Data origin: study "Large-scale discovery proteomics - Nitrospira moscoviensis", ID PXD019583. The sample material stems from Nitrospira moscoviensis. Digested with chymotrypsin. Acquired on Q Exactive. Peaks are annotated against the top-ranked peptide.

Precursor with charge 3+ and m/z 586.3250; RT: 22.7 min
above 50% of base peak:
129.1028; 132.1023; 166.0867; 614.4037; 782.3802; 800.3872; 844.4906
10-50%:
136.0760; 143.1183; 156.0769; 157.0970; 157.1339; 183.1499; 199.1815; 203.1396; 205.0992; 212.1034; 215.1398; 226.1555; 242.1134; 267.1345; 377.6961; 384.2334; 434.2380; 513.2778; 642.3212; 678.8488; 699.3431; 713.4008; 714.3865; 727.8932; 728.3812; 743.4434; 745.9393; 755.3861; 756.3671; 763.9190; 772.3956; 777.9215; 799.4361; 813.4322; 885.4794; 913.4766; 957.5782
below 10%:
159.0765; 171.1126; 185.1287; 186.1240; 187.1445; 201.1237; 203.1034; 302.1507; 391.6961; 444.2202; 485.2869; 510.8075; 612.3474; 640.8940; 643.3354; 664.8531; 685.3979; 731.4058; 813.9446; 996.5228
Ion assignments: [(132.10, "y1"), (203.14, "y2"), (614.40, "y6"), (743.44, "y7"), (844.49, "y8"), (957.58, "y9"), (384.23, "b3"), (513.28, "b4"), (642.32, "b5"), (699.34, "b6"), (800.39, "b7"), (913.48, "b8"), (678.85, "b12²⁺"), (728.38, "b13²⁺"), (777.92, "b14²⁺"), (813.43, "b15²⁺"), (185.13, "y2-H2O"), (782.38, "b7-H2O"), (391.70, "b7-H2O²⁺"), (996.52, "b9-H2O"), (485.29, "a4"), (772.40, "a7"), (885.48, "a8"), (143.12, "int VA-CO"), (159.08, "int GT"), (171.11, "int VA"), (187.14, "int TI-CO"), (215.14, "int TI"), (444.22, "int TEGR")]
Ranking: {"RNLEEGTITEGRVVAL": "almost certain, 99%"}
PTMs: none | Formula: C74H129N23O26 | Monoisotopic mass: 1755.9479 Da | Precursor error: +3.0 ppm | Share of listed intensity explained: 59% | Bond coverage: 12 of 15 | Protein's organism: Nitrospira moscoviensis | Observed mass: 1755.953 Da | Order not fixed by the main ion series: R1-L3, G11-R12